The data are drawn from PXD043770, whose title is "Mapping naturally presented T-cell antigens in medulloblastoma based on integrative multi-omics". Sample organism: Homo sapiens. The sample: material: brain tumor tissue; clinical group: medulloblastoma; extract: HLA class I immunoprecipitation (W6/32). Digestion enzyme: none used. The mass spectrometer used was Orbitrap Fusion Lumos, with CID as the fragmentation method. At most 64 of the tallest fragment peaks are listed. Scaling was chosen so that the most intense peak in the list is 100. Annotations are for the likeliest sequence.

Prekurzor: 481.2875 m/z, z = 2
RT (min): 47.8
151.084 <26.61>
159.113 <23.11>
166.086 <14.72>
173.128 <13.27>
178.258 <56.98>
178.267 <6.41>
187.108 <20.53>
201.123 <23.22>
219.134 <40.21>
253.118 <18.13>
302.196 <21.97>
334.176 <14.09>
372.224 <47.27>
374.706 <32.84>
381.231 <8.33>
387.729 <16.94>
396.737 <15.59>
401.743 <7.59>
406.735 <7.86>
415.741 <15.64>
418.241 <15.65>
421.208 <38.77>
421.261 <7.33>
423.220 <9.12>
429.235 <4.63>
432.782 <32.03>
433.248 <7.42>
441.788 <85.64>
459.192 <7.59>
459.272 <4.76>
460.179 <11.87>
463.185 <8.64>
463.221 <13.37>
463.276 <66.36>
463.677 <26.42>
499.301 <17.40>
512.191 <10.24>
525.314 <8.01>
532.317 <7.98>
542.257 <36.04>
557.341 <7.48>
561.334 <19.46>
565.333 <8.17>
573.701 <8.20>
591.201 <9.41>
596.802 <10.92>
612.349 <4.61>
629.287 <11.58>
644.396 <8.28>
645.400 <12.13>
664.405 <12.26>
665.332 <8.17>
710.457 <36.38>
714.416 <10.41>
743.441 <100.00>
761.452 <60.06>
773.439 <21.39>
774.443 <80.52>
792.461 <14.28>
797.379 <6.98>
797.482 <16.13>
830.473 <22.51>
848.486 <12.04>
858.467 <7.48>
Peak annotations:
y2 219.134
y5 561.334
y7 761.452
y7^2+ 381.231
y8 848.486
b2 201.123
b5 557.341
b7 743.441
b7^2+ 372.224
b8 830.473
b8^2+ 415.741
b8-18^2+ 406.735
a2 173.128
Top hit: LSSLRSVSL, near certain, 99%
Molecular formula: C41H76N12O14
Share of listed intensity explained: 28%
Cleavages seen: 6 of 8
Protein match: Transforming growth factor beta activator LRRC33 (NRROS, Q86YC3)
Residues: 156-164